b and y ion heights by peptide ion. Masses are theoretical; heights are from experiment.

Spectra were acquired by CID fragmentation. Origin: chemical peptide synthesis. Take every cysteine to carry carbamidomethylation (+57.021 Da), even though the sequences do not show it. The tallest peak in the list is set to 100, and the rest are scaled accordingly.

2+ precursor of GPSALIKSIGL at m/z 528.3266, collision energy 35
    (189.123,17.2) y(2)
    (242.114,7.1) b(3)
    (302.207,4.0) y(3)
    (313.151,11.1) b(4)
    (315.713,1.0) y(6)++
    (372.255,4.0) y(7)++
    (377.727,2.0) b(8)++
    (389.239,7.1) y(4)
    (407.773,27.3) y(8)++
    (426.235,41.4) b(5)
    (434.269,6.1) b(9)++
    (451.289,6.1) y(9)++
    (462.779,87.9) b(10)++
    (499.816,14.1) y(10)++
    (517.334,50.5) y(5)
    (539.319,22.2) b(6)
    (630.419,100.0) y(6)
    (667.414,10.1) b(7)
    (743.503,48.5) y(7)
    (754.446,7.1) b(8)
    (814.540,19.2) y(8)
    (867.530,51.5) b(9)
    (901.572,15.1) y(9)
    (924.551,25.2) b(10)

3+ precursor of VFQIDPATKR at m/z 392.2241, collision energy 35
    (247.144,25.0) b(2)
    (286.679,48.0) y(5)++
    (344.193,4.0) y(6)++
    (375.203,9.0) b(3)
    (400.735,18.0) y(7)++
    (464.764,100.0) y(8)++
    (488.287,1.0) b(4)
    (538.298,18.0) y(9)++
    (572.352,4.0) y(5)
    (603.314,11.0) b(5)

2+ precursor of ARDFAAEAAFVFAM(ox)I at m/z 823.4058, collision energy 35
    (279.137,12.0) y(2)
    (350.174,11.0) y(3)
    (490.241,2.0) b(4)
    (497.243,40.0) y(4)
    (525.754,2.0) b(10)++
    (561.278,7.0) b(5)
    (575.288,3.0) b(11)++
    (596.311,21.0) y(5)
    (632.315,10.0) b(6)
    (648.822,11.0) b(12)++
    (684.341,26.0) b(13)++
    (743.380,27.0) y(6)
    (757.858,28.0) b(14)++
    (761.358,17.0) b(7)
    (787.887,2.0) y(14)++
    (814.417,8.0) y(7)
    (832.395,13.0) b(8)
    (885.454,9.0) y(8)
    (903.432,37.0) b(9)
    (1014.496,6.0) y(9)
    (1050.500,46.0) b(10)
    (1085.534,4.0) y(10)
    (1149.569,100.0) b(11)
    (1296.637,32.0) b(12)
    (1367.674,21.0) b(13)
    (1418.666,2.0) y(13)

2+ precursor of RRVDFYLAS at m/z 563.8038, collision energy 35
    (264.156,27.0) b(4)++
    (290.171,2.0) y(3)
    (313.210,4.0) b(2)
    (337.690,4.0) b(5)++
    (412.278,1.0) b(3)
    (419.222,19.0) b(6)++
    (453.234,3.0) y(4)
    (475.764,46.0) b(7)++
    (485.753,1.0) y(8)++
    (511.283,100.0) b(8)++
    (527.305,48.0) b(4)
    (600.303,8.0) y(5)
    (674.373,2.0) b(5)
    (837.437,1.0) b(6)

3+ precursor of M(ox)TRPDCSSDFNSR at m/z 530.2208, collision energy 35
    (175.119,7.0) y(1)
    (203.099,2.3) b(3)++
    (249.090,2.3) b(2)
    (262.151,11.6) y(2)
    (309.139,4.7) b(5)++
    (319.648,9.3) y(5)++
    (363.164,18.6) y(6)++
    (376.194,37.2) y(3)
    (389.155,37.2) b(6)++
    (405.191,16.3) b(3)
    (406.680,14.0) y(7)++
    (432.671,41.9) b(7)++
    (476.187,37.2) b(8)++
    (486.696,16.3) y(8)++
    (502.244,23.3) b(4)
    (523.262,83.7) y(4)
    (592.735,23.3) y(10)++
    (607.234,16.3) b(10)++
    (617.271,11.6) b(5)
    (638.289,100.0) y(5)
    (664.256,7.0) b(11)++
    (670.786,27.9) y(11)++
    (707.772,7.0) b(12)++
    (721.310,14.0) y(12)++
    (725.321,72.1) y(6)
    (777.302,18.6) b(6)
    (812.353,27.9) y(7)
    (864.334,9.3) b(7)
    (951.366,2.3) b(8)
    (972.384,2.3) y(8)
    (1066.393,4.7) b(9)

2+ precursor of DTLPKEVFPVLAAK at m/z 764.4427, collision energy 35
    (289.187,2.0) y(3)
    (402.271,2.0) y(4)
    (514.277,3.0) b(9)++
    (551.337,6.0) y(10)++
    (563.811,2.0) b(10)++
    (598.392,11.0) y(6)
    (599.863,100.0) y(11)++
    (620.353,4.0) b(11)++
    (655.871,13.0) b(12)++
    (684.356,4.0) b(6)
    (706.929,49.0) y(13)++
    (745.461,14.0) y(7)
    (783.425,3.0) b(7)
    (844.529,14.0) y(8)
    (930.493,5.0) b(8)
    (973.572,29.0) y(9)
    (1101.667,5.0) y(10)
    (1126.614,5.0) b(10)
    (1198.719,20.0) y(11)
    (1239.698,2.0) b(11)
    (1310.735,3.0) b(12)
    (1311.803,2.0) y(12)
    (1381.773,3.0) b(13)

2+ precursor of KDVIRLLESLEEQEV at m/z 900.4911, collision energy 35
    (375.187,3.0) y(3)
    (456.282,1.0) b(4)
    (484.300,2.0) b(8)++
    (504.230,2.0) y(4)
    (584.358,2.0) b(10)++
    (612.383,7.0) b(5)
    (633.273,3.0) y(5)
    (648.880,8.0) b(11)++
    (713.401,14.0) b(12)++
    (725.467,7.0) b(6)
    (729.396,2.0) y(12)++
    (746.357,4.0) y(6)
    (777.430,53.0) b(13)++
    (778.930,8.0) y(13)++
    (833.389,29.0) y(7)
    (836.444,3.0) y(14)++
    (838.551,28.0) b(7)
    (841.952,100.0) b(14)++
    (962.431,4.0) y(8)
    (967.594,42.0) b(8)
    (1054.625,8.0) b(9)
    (1075.515,2.0) y(9)
    (1167.710,25.0) b(10)
    (1188.599,2.0) y(10)
    (1296.752,26.0) b(11)
    (1344.701,3.0) y(11)
    (1425.795,18.0) b(12)
    (1457.785,2.0) y(12)
    (1553.853,3.0) b(13)
    (1556.853,4.0) y(13)
    (1671.880,3.0) y(14)

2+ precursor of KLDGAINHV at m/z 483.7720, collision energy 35
    (241.640,1.0) y(4)++
    (242.186,17.0) b(2)
    (243.140,2.0) b(5)++
    (255.145,14.0) y(2)
    (299.682,1.0) b(6)++
    (305.669,3.0) y(6)++
    (356.703,1.0) b(7)++
    (357.213,82.0) b(3)
    (363.182,1.0) y(7)++
    (369.188,10.0) y(3)
    (414.235,1.0) b(4)
    (419.725,5.0) y(8)++
    (425.233,100.0) b(8)++
    (553.309,3.0) y(5)
    (598.356,8.0) b(6)
    (610.331,93.0) y(6)
    (712.399,22.0) b(7)
    (725.358,81.0) y(7)
    (838.442,45.0) y(8)
    (849.458,8.0) b(8)

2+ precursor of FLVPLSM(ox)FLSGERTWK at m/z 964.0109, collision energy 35
    (590.341,6.5) y(4)
    (679.332,3.2) y(11)++
    (735.874,1.6) y(12)++
    (776.405,8.1) y(6)
    (784.401,100.0) y(13)++
    (804.432,1.6) b(7)
    (833.935,21.0) y(14)++
    (863.437,9.7) y(7)
    (890.958,3.2) b(15)++
    (976.521,3.2) y(8)
    (1064.585,1.6) b(9)
    (1123.589,4.8) y(9)
    (1270.625,3.2) y(10)
    (1337.681,1.6) b(12)
    (1357.657,4.8) y(11)
    (1567.794,17.7) y(13)

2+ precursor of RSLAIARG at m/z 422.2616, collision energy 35
    (214.634,3.2) b(4)++
    (232.140,3.2) y(2)
    (244.140,8.6) b(2)
    (271.176,2.1) b(5)++
    (300.695,1.1) y(6)++
    (303.178,12.9) y(3)
    (306.695,2.1) b(6)++
    (344.211,2.1) y(7)++
    (357.224,11.8) b(3)
    (384.746,93.6) b(7)++
    (416.262,17.2) y(4)
    (428.262,30.1) b(4)
    (487.299,35.5) y(5)
    (541.346,100.0) b(5)
    (600.383,52.7) y(6)
    (612.383,64.5) b(6)
    (687.415,82.8) y(7)
    (768.484,1.1) b(7)